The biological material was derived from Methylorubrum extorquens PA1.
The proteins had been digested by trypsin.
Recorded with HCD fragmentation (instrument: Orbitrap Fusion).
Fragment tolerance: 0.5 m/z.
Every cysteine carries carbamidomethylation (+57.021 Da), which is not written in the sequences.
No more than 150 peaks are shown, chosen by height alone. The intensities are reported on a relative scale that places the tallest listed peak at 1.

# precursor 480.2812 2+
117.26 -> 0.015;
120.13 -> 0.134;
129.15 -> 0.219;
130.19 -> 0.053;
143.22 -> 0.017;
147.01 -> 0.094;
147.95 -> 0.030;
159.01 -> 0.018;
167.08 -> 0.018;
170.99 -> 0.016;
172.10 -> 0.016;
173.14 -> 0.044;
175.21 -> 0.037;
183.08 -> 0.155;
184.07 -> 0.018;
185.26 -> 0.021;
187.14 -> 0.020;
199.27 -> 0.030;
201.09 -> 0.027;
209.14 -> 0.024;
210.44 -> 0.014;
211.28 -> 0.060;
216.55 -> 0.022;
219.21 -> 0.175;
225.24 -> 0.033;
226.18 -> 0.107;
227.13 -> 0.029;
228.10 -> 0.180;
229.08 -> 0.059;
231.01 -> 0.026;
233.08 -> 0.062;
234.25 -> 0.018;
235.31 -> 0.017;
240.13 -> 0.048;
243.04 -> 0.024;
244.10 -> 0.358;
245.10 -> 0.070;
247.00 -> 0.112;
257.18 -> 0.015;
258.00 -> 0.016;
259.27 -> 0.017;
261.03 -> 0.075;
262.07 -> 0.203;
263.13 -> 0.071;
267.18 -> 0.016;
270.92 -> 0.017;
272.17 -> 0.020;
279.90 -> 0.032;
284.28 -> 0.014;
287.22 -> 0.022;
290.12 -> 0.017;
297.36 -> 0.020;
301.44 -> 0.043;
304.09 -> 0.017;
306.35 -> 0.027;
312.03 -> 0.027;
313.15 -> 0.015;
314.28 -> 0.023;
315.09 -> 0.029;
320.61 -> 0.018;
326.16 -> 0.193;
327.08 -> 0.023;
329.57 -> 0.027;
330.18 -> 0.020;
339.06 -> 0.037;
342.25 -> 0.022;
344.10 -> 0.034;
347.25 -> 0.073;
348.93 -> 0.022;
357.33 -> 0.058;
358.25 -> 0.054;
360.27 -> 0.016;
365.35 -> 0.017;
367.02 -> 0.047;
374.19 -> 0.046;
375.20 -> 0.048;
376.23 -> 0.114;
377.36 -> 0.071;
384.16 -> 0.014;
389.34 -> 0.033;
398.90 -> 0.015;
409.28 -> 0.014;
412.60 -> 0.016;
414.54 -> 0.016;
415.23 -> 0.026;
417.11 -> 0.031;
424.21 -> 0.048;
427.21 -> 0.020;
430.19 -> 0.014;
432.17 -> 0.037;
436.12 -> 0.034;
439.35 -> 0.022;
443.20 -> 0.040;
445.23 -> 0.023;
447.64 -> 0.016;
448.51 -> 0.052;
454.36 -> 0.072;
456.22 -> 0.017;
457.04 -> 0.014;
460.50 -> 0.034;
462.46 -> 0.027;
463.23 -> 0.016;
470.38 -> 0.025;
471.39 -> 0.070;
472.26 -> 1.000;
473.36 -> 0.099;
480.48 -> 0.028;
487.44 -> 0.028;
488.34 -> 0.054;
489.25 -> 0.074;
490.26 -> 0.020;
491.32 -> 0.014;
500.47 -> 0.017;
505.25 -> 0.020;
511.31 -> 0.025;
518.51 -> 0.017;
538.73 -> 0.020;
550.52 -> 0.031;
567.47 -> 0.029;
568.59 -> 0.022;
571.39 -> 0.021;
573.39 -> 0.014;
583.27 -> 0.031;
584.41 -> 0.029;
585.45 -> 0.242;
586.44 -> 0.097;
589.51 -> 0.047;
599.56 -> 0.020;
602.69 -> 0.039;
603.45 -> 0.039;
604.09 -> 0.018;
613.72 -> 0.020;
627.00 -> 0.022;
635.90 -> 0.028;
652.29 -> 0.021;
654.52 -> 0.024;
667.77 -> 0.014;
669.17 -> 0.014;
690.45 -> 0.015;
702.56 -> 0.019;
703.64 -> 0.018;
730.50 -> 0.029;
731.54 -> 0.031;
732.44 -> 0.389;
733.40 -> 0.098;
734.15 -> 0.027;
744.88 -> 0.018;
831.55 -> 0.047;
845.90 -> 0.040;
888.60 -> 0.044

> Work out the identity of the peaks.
{"147.01": "y1 +K", "262.07": "y2 +D", "472.26": "y4 +PL", "732.44": "y6 +FL", "831.55": "y7 +V", "888.60": "y8 +G", "129.15": "b2 +AG", "228.10": "b3 +V", "488.34": "b5 +FL", "244.10": "y2-H2O", "585.45": "y5 or b6", "120.13": "Imm-F", "473.36": "y4+i", "733.40": "y6+i"}

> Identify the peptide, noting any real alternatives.
1) AGVFLPLDK [very strong, 99%]

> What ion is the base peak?
The peak at m/z 472.26 comes from y4, that is, the last 4 residues (PLDK), charge 1+.

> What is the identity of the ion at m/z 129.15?
m/z 129.15 is assigned as b2, that is, the first 2 residues (AG), charge 1+.

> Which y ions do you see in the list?
y1, y2, y4, y6, y7 and y8.